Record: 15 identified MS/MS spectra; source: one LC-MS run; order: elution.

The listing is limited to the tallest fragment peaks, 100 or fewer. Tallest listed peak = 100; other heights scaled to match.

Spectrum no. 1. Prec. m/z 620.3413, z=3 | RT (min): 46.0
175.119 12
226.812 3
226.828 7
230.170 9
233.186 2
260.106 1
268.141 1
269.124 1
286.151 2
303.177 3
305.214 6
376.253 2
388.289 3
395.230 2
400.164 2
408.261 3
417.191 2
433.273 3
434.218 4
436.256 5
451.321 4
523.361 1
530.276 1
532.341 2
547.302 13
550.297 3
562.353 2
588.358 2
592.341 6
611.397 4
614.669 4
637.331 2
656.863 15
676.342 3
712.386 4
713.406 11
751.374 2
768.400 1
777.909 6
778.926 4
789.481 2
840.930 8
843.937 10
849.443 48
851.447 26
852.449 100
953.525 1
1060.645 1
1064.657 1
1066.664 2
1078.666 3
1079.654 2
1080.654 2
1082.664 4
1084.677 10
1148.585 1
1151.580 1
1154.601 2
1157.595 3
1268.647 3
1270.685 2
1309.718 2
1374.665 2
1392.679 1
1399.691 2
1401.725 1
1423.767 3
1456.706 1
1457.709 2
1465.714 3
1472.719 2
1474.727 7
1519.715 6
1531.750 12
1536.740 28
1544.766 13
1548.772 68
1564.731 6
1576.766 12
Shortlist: {"[TMTpro]-MNSNK[TMTpro]ELMQR": "firm, 99%"}
Monoisotopic mass: 1858.0050 Da
Error: -1.6 ppm
Order taken from the database: none
Peak identities: 175.119 = y(1), 286.151 = y(2)-NH3, 303.177 = y(2), 305.214 = cleaved tag, 408.261 = a(1), 417.191 = y(3)-NH3, 434.218 = y(3), 436.256 = b(1), 530.276 = y(4)-NH3, 547.302 = y(4), 550.297 = b(2), 592.341 = b(5)^2+, 614.669 = parent-NH3^3+, 637.331 = b(3), 656.863 = b(6)^2+, 676.342 = y(5), 712.386 = y(9)^2+, 713.406 = b(7)^2+, 751.374 = b(4), 778.926 = b(8)^2+, 1309.718 = y(8), 1423.767 = y(9)

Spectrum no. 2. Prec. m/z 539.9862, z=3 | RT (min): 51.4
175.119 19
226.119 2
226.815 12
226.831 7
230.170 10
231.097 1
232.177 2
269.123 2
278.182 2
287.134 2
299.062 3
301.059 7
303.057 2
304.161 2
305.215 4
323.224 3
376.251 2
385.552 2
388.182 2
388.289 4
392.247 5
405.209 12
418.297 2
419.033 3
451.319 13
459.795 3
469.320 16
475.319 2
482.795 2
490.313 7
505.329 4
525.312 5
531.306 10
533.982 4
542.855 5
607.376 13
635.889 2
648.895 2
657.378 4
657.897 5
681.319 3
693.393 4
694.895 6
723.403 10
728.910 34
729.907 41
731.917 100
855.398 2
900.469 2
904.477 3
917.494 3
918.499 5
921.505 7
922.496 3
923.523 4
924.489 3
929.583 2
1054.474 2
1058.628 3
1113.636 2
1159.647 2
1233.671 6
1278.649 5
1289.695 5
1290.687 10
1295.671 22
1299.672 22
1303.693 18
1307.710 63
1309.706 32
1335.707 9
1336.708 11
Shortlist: {"[TMTpro]-SLK[TMTpro]FETER": "good, 90%"}
Monoisotopic mass: 1616.9383 Da
Error: -0.9 ppm
Order taken from the database: none
Peak identities: 175.119 = y(1), 287.134 = y(2)-NH3, 304.161 = y(2), 305.215 = cleaved tag, 388.182 = y(3)-NH3, 392.247 = b(1), 405.209 = y(3), 469.320 = b(3)^2+, 505.329 = b(2), 533.982 = parent-H2O^3+, 542.855 = b(4)^2+, 607.376 = b(5)^2+, 648.895 = b(6)-H2O^2+, 657.897 = b(6)^2+, 681.319 = y(5)

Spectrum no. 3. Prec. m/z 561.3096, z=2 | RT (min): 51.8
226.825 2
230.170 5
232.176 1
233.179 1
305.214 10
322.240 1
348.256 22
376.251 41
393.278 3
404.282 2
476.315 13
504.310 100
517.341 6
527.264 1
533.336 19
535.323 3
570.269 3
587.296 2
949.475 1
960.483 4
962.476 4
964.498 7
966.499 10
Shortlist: {"[TMTpro]-VMPPMSR": "good, 90%"}
Monoisotopic mass: 1120.6058 Da
Error: -1.0 ppm
Order taken from the database: P3-R7
Peak identities: 305.214 = cleaved tag, 404.282 = b(1), 535.323 = b(2), 570.269 = y(5)-NH3, 587.296 = y(5)

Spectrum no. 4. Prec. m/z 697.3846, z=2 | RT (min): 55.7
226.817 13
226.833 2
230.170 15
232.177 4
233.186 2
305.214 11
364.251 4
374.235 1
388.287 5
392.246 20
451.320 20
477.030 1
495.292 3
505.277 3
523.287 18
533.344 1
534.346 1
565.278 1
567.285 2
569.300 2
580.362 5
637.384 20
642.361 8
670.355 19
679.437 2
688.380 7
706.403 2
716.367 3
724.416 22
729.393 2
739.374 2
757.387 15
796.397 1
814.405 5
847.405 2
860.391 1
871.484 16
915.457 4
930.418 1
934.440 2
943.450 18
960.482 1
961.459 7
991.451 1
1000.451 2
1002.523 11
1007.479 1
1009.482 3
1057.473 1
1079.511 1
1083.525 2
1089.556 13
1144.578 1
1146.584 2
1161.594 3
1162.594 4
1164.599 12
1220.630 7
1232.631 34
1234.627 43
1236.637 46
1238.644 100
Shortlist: {"[TMTpro]-SMFSGEK[TMTpro]": "firm, 99%"}
Monoisotopic mass: 1392.7568 Da
Error: -1.6 ppm
Order taken from the database: none
Peak identities: 305.214 = cleaved tag, 364.251 = a(1), 392.246 = b(1), 451.320 = y(1), 495.292 = a(2), 505.277 = b(2)-H2O, 523.287 = b(2), 580.362 = y(2), 637.384 = y(3), 642.361 = a(3), 670.355 = b(3), 688.380 = parent-H2O^2+, 706.403 = y(4)-H2O, 724.416 = y(4), 729.393 = a(4), 739.374 = b(4)-H2O, 757.387 = b(4), 796.397 = b(5)-H2O, 814.405 = b(5), 871.484 = y(5), 915.457 = a(6), 943.450 = b(6), 1002.523 = y(6)

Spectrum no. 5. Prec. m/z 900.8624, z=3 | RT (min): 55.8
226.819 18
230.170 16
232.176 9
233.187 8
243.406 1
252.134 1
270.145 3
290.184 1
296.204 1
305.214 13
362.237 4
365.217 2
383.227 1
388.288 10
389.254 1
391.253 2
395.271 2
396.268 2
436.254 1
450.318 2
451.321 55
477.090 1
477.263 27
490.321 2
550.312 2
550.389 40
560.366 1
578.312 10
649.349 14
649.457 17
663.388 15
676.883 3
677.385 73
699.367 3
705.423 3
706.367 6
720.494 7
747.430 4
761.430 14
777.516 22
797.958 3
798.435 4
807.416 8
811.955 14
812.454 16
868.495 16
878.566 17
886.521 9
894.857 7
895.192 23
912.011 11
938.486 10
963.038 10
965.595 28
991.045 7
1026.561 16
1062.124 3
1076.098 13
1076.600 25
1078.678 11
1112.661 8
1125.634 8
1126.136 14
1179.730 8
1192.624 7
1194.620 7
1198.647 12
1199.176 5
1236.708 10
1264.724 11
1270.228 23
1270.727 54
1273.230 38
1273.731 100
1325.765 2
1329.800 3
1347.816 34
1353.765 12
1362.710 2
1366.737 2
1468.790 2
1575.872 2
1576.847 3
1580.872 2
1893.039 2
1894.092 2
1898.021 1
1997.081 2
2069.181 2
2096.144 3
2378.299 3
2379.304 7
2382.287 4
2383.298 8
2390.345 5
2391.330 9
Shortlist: {"[TMTpro]-GDTAGTGGK[TMTpro]PATLSTGAVVK[TMTpro]": "firm, 99%"}
Monoisotopic mass: 2699.5639 Da
Error: +0.5 ppm
Order taken from the database: G7-K9, P10-A11
Peak identities: 252.134 = int(PAT-H2O), 270.145 = int(PAT), 305.214 = cleaved tag, 362.237 = b(1), 383.227 = int(PATL), 451.321 = y(1), 477.263 = b(2), 550.312 = a(3), 550.389 = y(2), 578.312 = b(3), 649.349 = b(4), 649.457 = y(3), 677.385 = b(9)^2+, 706.367 = b(5), 720.494 = y(4), 761.430 = b(11)^2+, 777.516 = y(5), 807.416 = b(6), 811.955 = b(12)^2+, 812.454 = b(12)^2+ 13C, 868.495 = b(13)^2+, 878.566 = y(6), 894.857 = parent-H2O^3+, 895.192 = parent-NH3^3+, 912.011 = b(14)^2+, 965.595 = y(7), 991.045 = b(16)^2+, 1026.561 = b(17)^2+, 1076.098 = b(18)^2+, 1076.600 = b(18)^2+ 13C, 1078.678 = y(8), 1112.661 = y(18)^2+, 1125.634 = b(19)^2+, 1126.136 = b(19)^2+ 13C, 1179.730 = y(9), 1325.765 = a(9), 1329.800 = y(11)-H2O, 1347.816 = y(11), 1353.765 = b(9)

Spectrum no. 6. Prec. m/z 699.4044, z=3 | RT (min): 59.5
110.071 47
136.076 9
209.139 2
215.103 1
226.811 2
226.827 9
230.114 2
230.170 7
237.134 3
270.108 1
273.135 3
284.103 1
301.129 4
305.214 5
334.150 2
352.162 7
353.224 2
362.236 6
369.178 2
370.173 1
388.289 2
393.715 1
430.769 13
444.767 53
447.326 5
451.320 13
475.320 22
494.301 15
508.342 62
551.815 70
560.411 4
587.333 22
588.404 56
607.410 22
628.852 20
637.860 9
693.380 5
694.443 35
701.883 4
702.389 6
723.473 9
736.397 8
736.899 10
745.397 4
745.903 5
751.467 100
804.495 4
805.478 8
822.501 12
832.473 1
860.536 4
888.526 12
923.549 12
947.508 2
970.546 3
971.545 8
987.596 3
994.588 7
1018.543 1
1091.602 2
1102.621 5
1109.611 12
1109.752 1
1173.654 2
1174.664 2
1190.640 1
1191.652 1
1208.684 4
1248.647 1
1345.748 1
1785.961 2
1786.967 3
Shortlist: {"[TMTpro]-GIIYHVDATQSVGK[TMTpro]": "firm, 99%"}
Monoisotopic mass: 2095.1923 Da
Error: -0.4 ppm
Order taken from the database: none
Peak identities: 110.071 = imm. H, 136.076 = imm. Y, 209.139 = int(HV-CO), 215.103 = int(VD), 230.114 = int(TQ), 237.134 = int(HV), 273.135 = int(YH-CO), 301.129 = int(YH), 305.214 = cleaved tag, 352.162 = int(HVD), 362.236 = b(1), 444.767 = b(5)^2+, 447.326 = a(2), 451.320 = y(1), 475.320 = b(2), 494.301 = b(6)^2+, 508.342 = y(2), 551.815 = b(7)^2+, 560.411 = a(3), 587.333 = b(8)^2+, 588.404 = b(3), 607.410 = y(3), 628.852 = b(9)-H2O^2+, 637.860 = b(9)^2+, 694.443 = y(4), 701.883 = b(10)^2+, 702.389 = b(10)^2+ 13C, 723.473 = a(4), 736.397 = b(11)-H2O^2+, 736.899 = b(11)-H2O^2+ 13C, 745.397 = b(11)^2+, 745.903 = y(11)-H2O^2+, 751.467 = b(4), 804.495 = y(5)-H2O, 805.478 = y(5)-NH3, 822.501 = y(5), 860.536 = a(5), 888.526 = b(5), 923.549 = y(6), 987.596 = b(6), 994.588 = y(7), 1091.602 = y(8)-H2O, 1102.621 = b(7), 1109.611 = y(8), 1173.654 = b(8), 1174.664 = b(8) 13C, 1191.652 = y(9)-NH3, 1208.684 = y(9), 1345.748 = y(10)

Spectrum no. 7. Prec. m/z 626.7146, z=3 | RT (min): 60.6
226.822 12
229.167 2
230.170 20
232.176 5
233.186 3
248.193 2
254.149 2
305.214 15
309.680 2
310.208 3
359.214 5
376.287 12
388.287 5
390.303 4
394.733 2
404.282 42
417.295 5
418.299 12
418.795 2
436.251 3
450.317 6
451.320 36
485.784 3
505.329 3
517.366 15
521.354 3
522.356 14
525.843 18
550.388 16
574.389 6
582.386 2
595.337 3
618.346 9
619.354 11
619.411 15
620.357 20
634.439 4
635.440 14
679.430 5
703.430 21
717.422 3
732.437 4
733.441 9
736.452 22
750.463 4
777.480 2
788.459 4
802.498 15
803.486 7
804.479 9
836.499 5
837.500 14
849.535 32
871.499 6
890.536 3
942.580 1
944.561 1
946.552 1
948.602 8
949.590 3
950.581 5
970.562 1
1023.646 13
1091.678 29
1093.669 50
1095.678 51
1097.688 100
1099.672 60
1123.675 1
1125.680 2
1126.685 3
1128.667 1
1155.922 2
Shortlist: {"[TMTpro]-QGQVATVLSAPAK[TMTpro]": "good, 90%"}
Monoisotopic mass: 1877.1231 Da
Error: -0.6 ppm
Order taken from the database: Q1-V4, T6-L8, S9-A10
Peak identities: 305.214 = cleaved tag, 310.208 = y(3)^2+, 451.320 = y(1), 505.329 = y(2)-NH3, 522.356 = y(2), 619.411 = y(3), 717.422 = b(4), 777.480 = y(5), 788.459 = b(5), 871.499 = b(6)-H2O, 970.562 = b(7)-H2O

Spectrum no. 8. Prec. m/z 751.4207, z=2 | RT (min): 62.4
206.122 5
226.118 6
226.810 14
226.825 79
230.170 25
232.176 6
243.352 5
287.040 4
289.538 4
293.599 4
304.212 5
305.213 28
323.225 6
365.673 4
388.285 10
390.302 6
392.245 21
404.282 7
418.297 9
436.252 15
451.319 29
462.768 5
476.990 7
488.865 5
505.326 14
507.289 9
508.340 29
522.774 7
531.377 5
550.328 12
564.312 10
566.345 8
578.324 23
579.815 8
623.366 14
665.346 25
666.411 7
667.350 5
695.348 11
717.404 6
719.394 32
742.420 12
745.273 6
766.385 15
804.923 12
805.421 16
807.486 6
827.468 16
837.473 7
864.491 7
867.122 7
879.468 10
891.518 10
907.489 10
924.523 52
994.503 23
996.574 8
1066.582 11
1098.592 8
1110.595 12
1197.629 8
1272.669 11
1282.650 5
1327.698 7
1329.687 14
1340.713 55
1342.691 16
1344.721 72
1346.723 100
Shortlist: {"[TMTpro]-MAGMAIDGK[TMTpro]": "firm, 99%"}
Monoisotopic mass: 1500.8290 Da
Error: -1.4 ppm
Order taken from the database: none
Peak identities: 305.213 = cleaved tag, 436.252 = b(1), 451.319 = y(1), 507.289 = b(2), 508.340 = y(2), 564.312 = b(3), 623.366 = y(3), 695.348 = b(4), 742.420 = parent-H2O^2+, 766.385 = b(5), 807.486 = y(5), 879.468 = b(6), 994.503 = b(7), 1066.582 = y(8)

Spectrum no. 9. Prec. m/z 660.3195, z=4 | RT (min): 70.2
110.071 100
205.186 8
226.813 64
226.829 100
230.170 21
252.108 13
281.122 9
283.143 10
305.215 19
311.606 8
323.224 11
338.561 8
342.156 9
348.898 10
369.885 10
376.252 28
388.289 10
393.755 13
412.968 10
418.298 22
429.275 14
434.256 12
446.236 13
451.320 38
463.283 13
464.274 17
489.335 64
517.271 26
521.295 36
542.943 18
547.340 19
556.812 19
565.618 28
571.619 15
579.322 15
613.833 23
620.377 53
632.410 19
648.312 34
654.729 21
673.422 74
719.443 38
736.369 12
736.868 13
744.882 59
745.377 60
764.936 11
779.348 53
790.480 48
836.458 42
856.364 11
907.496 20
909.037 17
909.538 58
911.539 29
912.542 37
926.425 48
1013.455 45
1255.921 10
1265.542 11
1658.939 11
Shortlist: {"[TMTpro]-AIMVAHNANFDHSFMMAAAER": "firm, 99%"}
Monoisotopic mass: 2637.2575 Da
Error: -3.3 ppm
Order taken from the database: A18-R21
Peak identities: 110.071 = imm. H, 252.108 = int(HN), 305.215 = cleaved tag, 376.252 = b(1), 446.236 = y(4), 464.274 = b(6)^2+, 489.335 = b(2), 517.271 = y(5), 521.295 = b(7)^2+, 556.812 = b(8)^2+, 571.619 = b(13)^3+, 613.833 = b(9)^2+, 620.377 = b(3), 648.312 = y(6), 719.443 = b(4), 736.369 = b(11)-NH3^2+, 736.868 = b(11)-NH3^2+ 13C, 744.882 = b(11)^2+, 745.377 = b(11)^2+ 13C, 779.348 = y(7), 790.480 = b(5), 856.364 = y(15)^2+, 909.538 = b(6)-H2O, 926.425 = y(8), 1013.455 = y(9), 1265.542 = y(11)

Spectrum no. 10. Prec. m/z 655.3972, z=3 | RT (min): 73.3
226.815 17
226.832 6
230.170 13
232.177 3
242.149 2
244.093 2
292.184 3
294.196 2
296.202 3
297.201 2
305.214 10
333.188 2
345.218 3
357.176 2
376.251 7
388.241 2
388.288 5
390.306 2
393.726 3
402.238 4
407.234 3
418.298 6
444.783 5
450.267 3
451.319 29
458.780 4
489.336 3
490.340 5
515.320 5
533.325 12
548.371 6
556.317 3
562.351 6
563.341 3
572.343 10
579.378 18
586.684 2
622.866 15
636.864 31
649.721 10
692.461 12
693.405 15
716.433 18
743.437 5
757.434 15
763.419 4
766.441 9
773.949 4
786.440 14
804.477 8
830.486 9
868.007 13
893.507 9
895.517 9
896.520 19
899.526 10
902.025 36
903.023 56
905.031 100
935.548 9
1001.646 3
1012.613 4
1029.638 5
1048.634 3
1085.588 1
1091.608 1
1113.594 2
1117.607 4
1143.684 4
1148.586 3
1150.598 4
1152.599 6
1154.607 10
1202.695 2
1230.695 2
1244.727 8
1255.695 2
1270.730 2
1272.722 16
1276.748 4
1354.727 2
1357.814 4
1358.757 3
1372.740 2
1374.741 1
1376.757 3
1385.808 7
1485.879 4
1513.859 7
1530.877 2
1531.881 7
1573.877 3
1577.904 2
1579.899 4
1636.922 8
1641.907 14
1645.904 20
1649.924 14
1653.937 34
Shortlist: {"[TMTpro]-IDRNILNELQK[TMTpro]": "firm, 99%"}
Monoisotopic mass: 1963.1712 Da
Error: -0.7 ppm
Order taken from the database: none
Peak identities: 305.214 = cleaved tag, 345.218 = b(3)^2+, 357.176 = int(LNE), 390.306 = a(1), 393.726 = b(4)-NH3^2+, 402.238 = b(4)^2+, 418.298 = b(1), 450.267 = b(5)-NH3^2+, 451.319 = y(1), 458.780 = b(5)^2+, 515.320 = b(6)^2+, 533.325 = b(2), 562.351 = y(2)-NH3, 563.341 = b(7)-H2O^2+, 572.343 = b(7)^2+, 579.378 = y(2), 636.864 = b(8)^2+, 649.721 = parent-NH3^3+, 692.461 = y(3), 693.405 = b(9)^2+, 716.433 = y(9)^2+, 757.434 = b(10)^2+, 773.949 = y(10)^2+, 786.440 = b(4)-NH3, 804.477 = y(4)-NH3, 899.526 = b(5)-NH3, 935.548 = y(5), 1001.646 = a(6), 1012.613 = b(6)-NH3, 1029.638 = b(6), 1048.634 = y(6), 1143.684 = b(7), 1244.727 = a(8), 1255.695 = b(8)-NH3, 1272.722 = b(8), 1357.814 = a(9), 1385.808 = b(9), 1485.879 = a(10), 1513.859 = b(10)

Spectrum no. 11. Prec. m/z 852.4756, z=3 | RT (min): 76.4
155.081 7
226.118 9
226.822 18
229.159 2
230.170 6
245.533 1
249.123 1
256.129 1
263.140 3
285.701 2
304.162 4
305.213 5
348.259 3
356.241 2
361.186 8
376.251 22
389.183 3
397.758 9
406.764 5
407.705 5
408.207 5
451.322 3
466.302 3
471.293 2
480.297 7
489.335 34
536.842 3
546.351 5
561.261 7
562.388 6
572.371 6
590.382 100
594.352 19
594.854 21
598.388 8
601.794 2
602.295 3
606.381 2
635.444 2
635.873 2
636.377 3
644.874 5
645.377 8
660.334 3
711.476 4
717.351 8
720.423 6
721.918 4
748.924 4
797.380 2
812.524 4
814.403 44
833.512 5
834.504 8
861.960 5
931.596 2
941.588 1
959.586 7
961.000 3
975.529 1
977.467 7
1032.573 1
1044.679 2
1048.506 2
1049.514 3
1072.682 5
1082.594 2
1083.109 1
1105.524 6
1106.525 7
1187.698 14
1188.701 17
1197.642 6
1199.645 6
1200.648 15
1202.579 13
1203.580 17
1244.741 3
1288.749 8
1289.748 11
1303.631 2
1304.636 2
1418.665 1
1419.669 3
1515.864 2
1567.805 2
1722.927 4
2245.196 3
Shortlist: {"[TMTpro]-STLNLPETGFPMRGDLAK[TMTpro]": "good, 90%"}
Monoisotopic mass: 2554.4074 Da
Error: -1.0 ppm
Order taken from the database: T2-L3, P6-E7, T8-D15, L16-A17
Peak identities: 305.213 = cleaved tag, 451.322 = y(1), 606.381 = b(3), 635.444 = y(3), 720.423 = b(4), 748.924 = y(11)^2+, 833.512 = b(5), 861.960 = y(13)^2+, 961.000 = b(15)^2+, 975.529 = y(15)^2+, 1082.594 = y(17)^2+, 1200.648 = b(9)-NH3, 1722.927 = y(13)

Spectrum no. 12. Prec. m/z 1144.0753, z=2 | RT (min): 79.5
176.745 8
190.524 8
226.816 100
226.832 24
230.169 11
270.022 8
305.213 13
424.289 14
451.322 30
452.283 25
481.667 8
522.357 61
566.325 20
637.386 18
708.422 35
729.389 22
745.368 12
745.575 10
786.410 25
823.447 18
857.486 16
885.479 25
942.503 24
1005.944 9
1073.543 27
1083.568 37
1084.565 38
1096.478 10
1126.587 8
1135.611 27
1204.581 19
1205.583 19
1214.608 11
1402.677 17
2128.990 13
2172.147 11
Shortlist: {"[TMTpro]-FNYGVGMMPYDADAK[TMTpro]": "firm, 99%"}
Monoisotopic mass: 2286.1310 Da
Error: +2.2 ppm
Order taken from the database: P9-Y10
Peak identities: 305.213 = cleaved tag, 424.289 = a(1), 451.322 = y(1), 452.283 = b(1), 522.357 = y(2), 566.325 = b(2), 637.386 = y(3), 708.422 = y(4), 729.389 = b(3), 786.410 = b(4), 823.447 = y(5), 857.486 = a(5), 885.479 = b(5), 942.503 = b(6), 1073.543 = b(7), 1083.568 = y(7), 1084.565 = y(7) 13C, 1204.581 = b(8), 1205.583 = b(8) 13C, 1214.608 = y(8), 1402.677 = y(10)

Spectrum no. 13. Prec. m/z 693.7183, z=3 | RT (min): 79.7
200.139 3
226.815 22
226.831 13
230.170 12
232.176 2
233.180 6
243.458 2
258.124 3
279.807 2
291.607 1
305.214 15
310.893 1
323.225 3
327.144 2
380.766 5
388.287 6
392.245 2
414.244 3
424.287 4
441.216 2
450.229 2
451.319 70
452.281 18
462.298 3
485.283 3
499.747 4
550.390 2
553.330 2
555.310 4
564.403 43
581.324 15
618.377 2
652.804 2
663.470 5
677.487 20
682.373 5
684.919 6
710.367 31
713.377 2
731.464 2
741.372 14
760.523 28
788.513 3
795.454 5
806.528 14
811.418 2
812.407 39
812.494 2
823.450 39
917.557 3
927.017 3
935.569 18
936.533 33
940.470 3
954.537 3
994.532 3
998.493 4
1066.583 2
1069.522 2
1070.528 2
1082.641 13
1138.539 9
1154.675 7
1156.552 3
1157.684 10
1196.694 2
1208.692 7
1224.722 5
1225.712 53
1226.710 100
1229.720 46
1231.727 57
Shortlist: {"[TMTpro]-SYGEAWASYPVLK[TMTpro]": "firm, 99%"}
Monoisotopic mass: 2078.1334 Da
Error: -0.1 ppm
Order taken from the database: G3-E4
Peak identities: 305.214 = cleaved tag, 380.766 = y(4)^2+, 392.245 = b(1), 451.319 = y(1), 462.298 = y(5)^2+, 555.310 = b(2), 564.403 = y(2), 663.470 = y(3), 713.377 = a(4), 741.372 = b(4), 760.523 = y(4), 812.407 = b(5), 998.493 = b(6), 1069.522 = b(7), 1070.528 = b(7) 13C, 1138.539 = b(8)-H2O, 1156.552 = b(8)

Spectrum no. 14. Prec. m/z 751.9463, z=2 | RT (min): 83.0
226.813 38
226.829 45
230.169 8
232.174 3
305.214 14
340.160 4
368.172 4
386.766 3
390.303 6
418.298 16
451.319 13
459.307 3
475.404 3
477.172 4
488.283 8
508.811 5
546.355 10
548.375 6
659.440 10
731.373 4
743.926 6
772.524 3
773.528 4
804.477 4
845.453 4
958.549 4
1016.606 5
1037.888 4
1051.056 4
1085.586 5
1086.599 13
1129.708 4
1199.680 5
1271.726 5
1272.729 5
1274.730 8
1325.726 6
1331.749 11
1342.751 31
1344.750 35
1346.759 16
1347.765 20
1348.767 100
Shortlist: {"[TMTpro]-LQIINELAER": "good, 90%"}
Monoisotopic mass: 1501.8789 Da
Error: -0.6 ppm
Order taken from the database: N5-E6, L7-R10
Peak identities: 305.214 = cleaved tag, 390.303 = a(1), 418.298 = b(1), 488.283 = y(4), 546.355 = b(2), 659.440 = b(3), 731.373 = y(6), 772.524 = b(4), 1085.586 = y(9)

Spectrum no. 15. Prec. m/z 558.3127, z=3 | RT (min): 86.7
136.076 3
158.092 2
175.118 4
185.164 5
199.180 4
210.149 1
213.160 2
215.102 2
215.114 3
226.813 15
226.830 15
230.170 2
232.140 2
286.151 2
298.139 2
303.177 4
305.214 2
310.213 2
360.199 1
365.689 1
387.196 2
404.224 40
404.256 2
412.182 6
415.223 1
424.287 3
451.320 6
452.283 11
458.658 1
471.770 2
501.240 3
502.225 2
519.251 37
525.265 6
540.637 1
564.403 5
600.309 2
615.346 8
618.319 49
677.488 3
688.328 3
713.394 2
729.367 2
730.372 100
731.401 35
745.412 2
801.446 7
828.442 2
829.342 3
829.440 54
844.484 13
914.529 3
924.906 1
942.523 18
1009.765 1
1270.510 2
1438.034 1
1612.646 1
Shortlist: {"[TMTpro]-FYDVLLVDTAGR": "firm, 99%"}
Monoisotopic mass: 1671.9157 Da
Error: +0.4 ppm
Order taken from the database: none
Peak identities: 136.076 = imm. Y, 158.092 = y(1)-NH3, 175.118 = y(1), 185.164 = int(VL-CO), 213.160 = int(VL), 215.102 = int(DV), 215.114 = y(2)-NH3, 232.140 = y(2), 286.151 = y(3)-NH3, 303.177 = y(3), 305.214 = cleaved tag, 387.196 = y(4)-NH3, 404.224 = y(4), 424.287 = a(1), 452.283 = b(1), 501.240 = y(5)-H2O, 502.225 = y(5)-NH3, 519.251 = y(5), 600.309 = y(6)-H2O, 615.346 = b(2), 618.319 = y(6), 713.394 = y(7)-H2O, 730.372 = b(3), 731.401 = y(7), 801.446 = a(4), 829.440 = b(4), 844.484 = y(8), 914.529 = a(5), 942.523 = b(5)

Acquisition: Enzyme used for proteolysis: trypsin. The data come from Orbitrap Fusion Lumos.